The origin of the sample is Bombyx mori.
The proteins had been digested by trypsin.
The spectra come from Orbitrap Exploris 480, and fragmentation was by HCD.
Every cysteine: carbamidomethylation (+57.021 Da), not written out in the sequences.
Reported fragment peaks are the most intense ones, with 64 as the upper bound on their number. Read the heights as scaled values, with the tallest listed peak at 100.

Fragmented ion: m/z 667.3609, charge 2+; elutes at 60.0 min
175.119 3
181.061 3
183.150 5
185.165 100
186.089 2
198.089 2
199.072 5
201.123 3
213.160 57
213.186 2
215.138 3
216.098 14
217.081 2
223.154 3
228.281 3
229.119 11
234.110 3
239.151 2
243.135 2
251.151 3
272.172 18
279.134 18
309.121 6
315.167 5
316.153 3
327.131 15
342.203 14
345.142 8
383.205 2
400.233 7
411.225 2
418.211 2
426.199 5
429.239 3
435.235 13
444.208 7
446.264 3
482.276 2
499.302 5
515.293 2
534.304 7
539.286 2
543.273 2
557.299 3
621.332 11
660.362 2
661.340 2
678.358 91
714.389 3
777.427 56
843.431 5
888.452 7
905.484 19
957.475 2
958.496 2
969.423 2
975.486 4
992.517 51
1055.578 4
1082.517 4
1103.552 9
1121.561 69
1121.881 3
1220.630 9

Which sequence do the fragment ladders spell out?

Neutral mass 1332.707 Da (precursor m/z 667.3609, 2+).

y-ion series, C-terminus onward, starting at 19.018 (water plus a proton):
y2 279.134: +260.116 = a gap consistent with L/I + M(+15.99), or P + Y
y3 435.235: +156.101 = R
y4 534.304: +99.069 = V
y5 621.332: +87.028 = S
y6 678.358: +57.026 = G
y7 777.427: +99.069 = V
y8 905.484: +128.057 = Q
y9 992.517: +87.033 = S
y10 1121.561: +129.044 = E
y11 1220.630: +99.069 = V
From the final y ion to the whole peptide (MH+): 113.08 = L/I

b series (read from the N-terminus; start 1.007, a proton):
b2 213.160: +212.153 = a gap consistent with L/I + V
b3 342.203: +129.043 = E
b4 429.239: +87.036 = S
b5 557.299: +128.060 = Q
b? 1055.578: +498.279 = a gap that this step does not resolve
Subtract the last b ion from the whole peptide (MH+, less water): 260.13 = a gap consistent with L/I + M(+15.99), or P + Y

These singly charged ions give only part of the sequence: LVESQVGSVR{260.116}. Leu and Ile weigh the same, so both are written L.

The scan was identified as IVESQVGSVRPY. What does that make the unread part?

PY accounts for the 260.116 gap (calc. 260.116).
Total: 1332.704 Da calculated, 1332.707 Da from the precursor.

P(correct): 99%
Matched peaks:
y2: 279.134
y3: 435.235
y4: 534.304
y5: 621.332
y6: 678.358
y7: 777.427
y8: 905.484
y9: 992.517
y10: 1121.561
y11: 1220.630
b2: 213.160
b3: 342.203
b4: 429.239
b5: 557.299
b10: 1055.578
y3-NH3: 418.211
y8-NH3: 888.452
y9-NH3: 975.486
y10-H2O: 1103.552
b4-H2O: 411.225
b5-H2O: 539.286
a2: 185.165
int. SQ-H2O: 198.089
int. ES-H2O: 199.072
int. VE-CO: 201.123
int. SQ: 216.098
int. ES: 217.081
int. VE: 229.119
int. SQV: 315.167
int. VES: 316.153
int. ESQ-H2O: 327.131
int. ESQ: 345.142
int. GSVR: 400.233
int. VESQ: 444.208